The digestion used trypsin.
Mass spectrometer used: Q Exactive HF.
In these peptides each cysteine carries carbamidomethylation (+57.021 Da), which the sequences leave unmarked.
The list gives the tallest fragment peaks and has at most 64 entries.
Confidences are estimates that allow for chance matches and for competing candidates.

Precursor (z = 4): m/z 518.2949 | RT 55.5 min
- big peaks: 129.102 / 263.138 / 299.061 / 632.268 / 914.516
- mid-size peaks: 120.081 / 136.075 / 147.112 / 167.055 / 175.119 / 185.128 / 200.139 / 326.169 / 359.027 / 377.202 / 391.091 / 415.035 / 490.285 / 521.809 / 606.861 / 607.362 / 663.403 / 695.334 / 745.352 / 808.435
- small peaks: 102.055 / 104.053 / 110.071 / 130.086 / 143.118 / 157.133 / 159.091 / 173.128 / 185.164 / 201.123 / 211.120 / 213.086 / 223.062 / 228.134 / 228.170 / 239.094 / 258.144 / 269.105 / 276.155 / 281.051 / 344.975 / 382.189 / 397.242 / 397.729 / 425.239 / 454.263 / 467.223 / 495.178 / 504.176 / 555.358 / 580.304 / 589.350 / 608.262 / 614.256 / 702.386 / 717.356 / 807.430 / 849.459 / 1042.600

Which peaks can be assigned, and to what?
129.102 y(1)-H2O; 914.516 y(8); 632.268 b(5); 745.352 b(6); 490.285 y(4); 147.112 y(1); 377.202 y(3); 521.809 y(9)^2; 663.403 y(12)^2; 607.362 y(11)^2 M+1; 391.091 internal-CDD; 606.861 y(11)^2; 326.169 internal-PDL; 425.239 internal-PDLV; 504.176 internal-LCDD; 717.356 a(6); 130.086 y(1)-NH3; 614.256 b(5)-H2O; 258.144 y(2)-H2O; 276.155 y(2); 454.263 internal-KPDL; 102.055 imm. E; 589.350 y(5)

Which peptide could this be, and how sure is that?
{"KLCDDIIAVKPDLVITEK": "very strong"}

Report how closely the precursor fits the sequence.
The m/z calculates to 518.2933, so the error is +3.0 ppm.

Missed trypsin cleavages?
Yes; the enzyme missed 1, after K1.

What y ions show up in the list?
y1, y2, y3, y4, y5, y8, y9, y11 and y12.